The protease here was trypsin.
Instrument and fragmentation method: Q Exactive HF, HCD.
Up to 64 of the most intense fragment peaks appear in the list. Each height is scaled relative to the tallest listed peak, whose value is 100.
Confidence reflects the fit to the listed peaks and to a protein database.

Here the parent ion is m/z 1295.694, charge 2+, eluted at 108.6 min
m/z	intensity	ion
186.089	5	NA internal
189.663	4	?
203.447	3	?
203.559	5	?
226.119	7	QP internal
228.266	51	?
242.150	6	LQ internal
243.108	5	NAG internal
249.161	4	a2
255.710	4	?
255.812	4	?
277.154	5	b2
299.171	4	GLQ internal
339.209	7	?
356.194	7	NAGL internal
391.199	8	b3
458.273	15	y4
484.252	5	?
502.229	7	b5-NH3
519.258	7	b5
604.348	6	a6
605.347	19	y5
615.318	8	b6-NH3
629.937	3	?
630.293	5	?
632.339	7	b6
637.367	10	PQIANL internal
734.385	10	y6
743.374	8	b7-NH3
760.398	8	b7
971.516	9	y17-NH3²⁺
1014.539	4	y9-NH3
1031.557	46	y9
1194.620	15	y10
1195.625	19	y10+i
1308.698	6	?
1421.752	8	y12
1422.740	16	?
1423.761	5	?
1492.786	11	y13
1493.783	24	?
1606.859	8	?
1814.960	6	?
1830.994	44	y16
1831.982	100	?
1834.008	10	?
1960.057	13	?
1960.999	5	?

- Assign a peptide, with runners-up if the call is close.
  * LYNAGLQPQIANLYPTVEFPVSR (0.99)

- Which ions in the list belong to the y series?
  y4, y5, y6, y9, y10, y12, y13 and y16.

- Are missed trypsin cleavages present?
  There are none.

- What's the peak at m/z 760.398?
  m/z 760.398 is identified as b7, representing the first 7 residues (LYNAGLQ), charge 1+.

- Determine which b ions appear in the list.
  b2, b3, b5, b6 and b7.